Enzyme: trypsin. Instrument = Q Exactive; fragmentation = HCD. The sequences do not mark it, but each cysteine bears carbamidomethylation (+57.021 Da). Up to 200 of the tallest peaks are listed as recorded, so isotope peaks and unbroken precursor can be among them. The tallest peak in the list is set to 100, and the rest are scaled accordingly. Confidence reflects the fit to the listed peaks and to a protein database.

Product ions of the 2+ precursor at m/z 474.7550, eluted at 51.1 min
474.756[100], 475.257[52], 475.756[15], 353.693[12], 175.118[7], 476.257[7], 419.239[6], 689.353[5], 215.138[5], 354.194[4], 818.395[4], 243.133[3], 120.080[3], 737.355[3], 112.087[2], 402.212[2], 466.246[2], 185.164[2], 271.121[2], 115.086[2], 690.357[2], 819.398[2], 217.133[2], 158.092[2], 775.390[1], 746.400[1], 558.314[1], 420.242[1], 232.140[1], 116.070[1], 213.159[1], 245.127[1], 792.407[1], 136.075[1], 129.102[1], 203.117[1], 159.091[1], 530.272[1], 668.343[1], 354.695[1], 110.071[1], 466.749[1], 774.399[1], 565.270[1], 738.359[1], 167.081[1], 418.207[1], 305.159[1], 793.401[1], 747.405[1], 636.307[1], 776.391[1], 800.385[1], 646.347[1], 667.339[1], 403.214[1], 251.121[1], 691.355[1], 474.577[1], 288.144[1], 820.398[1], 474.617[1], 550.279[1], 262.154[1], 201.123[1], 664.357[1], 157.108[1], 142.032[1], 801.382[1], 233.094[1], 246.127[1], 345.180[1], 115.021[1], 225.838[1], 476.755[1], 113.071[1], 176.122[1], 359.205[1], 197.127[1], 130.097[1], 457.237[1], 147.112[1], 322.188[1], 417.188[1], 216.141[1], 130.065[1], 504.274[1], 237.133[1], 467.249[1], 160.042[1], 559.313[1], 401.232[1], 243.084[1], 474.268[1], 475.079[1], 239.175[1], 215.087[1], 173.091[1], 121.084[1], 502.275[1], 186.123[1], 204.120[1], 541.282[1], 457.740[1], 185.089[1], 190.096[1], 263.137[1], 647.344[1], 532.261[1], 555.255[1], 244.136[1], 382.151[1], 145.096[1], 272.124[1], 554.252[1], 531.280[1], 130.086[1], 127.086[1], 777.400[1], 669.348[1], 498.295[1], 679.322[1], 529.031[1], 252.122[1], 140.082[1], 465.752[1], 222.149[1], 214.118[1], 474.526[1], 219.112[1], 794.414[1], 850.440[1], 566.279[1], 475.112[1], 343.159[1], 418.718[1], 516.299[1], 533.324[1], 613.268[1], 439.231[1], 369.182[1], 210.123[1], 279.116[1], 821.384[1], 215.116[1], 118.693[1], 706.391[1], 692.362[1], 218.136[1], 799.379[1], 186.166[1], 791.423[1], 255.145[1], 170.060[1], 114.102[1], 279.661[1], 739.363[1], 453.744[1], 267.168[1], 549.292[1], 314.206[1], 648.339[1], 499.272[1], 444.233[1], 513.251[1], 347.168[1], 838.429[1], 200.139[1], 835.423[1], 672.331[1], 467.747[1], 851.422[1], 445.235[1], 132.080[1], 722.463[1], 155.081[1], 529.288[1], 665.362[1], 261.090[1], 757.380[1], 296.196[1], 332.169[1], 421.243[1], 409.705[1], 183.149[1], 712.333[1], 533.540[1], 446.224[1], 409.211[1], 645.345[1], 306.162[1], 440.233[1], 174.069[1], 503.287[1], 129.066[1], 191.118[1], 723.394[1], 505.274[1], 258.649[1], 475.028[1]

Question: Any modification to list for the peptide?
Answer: No, none to report.

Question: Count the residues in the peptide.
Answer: A total of 7 residues.

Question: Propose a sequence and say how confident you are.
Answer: LEMRPFR (prob. 0.85)

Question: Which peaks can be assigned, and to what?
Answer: 112.09: imm(R-NH3); 120.08: imm(F); 121.08: imm(F) isotope; 157.11: y1-H2O+; 158.09: y1-NH3+; 175.12: y1+; 176.12: y1+ isotope; 215.14: a2+; 216.14: a2+ isotope; 217.13: int(PF-CO); 218.14: int(PF-CO) isotope; 233.09: int(EM-CO); 243.13: b2+; 244.14: b2+ isotope; 245.13: int(PF); 261.09: int(EM); 279.66: y4-NH3++; 305.16: y2-NH3+; 306.16: y2-NH3+ isotope; 322.19: y2+; 345.18: y5-NH3++; 353.69: y5++; 354.19: y5++ isotope; 354.70: y5++ 2nd isotope; 402.21: y3-NH3+; 403.21: y3-NH3+ isotope; 409.21: y6-H2O++; 409.71: y6-NH3++; 417.19: int(EMR); 419.24: y3+; 420.24: y3+ isotope; 421.24: y3+ 2nd isotope; 465.75: precursor-H2O++; 466.25: precursor-NH3++; 466.75: precursor-NH3++ isotope; 467.25: precursor-NH3++ 2nd isotope; 467.75: precursor-NH3++ 3rd isotope; 474.76: precursor++; 502.28: a4+; 513.25: b4-NH3+; 530.27: b4+; 531.28: b4+ isotope; 558.31: y4-NH3+; 559.31: y4-NH3+ isotope; 689.35: y5-NH3+; 690.36: y5-NH3+ isotope; 691.36: y5-NH3+ 2nd isotope; 692.36: y5-NH3+ 3rd isotope; 746.40: a6+; 747.41: a6+ isotope; 774.40: b6+; 818.40: y6-NH3+; 819.40: y6-NH3+ isotope; 820.40: y6-NH3+ 2nd isotope; 835.42: y6+

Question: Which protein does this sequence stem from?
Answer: Actin-related protein 5 (ACTR5, Q9H9F9), residues 512 to 518.

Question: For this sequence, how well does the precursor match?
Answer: The calculated m/z is 474.7578, so the error is -6.0 ppm.

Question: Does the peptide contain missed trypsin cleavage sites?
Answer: None present.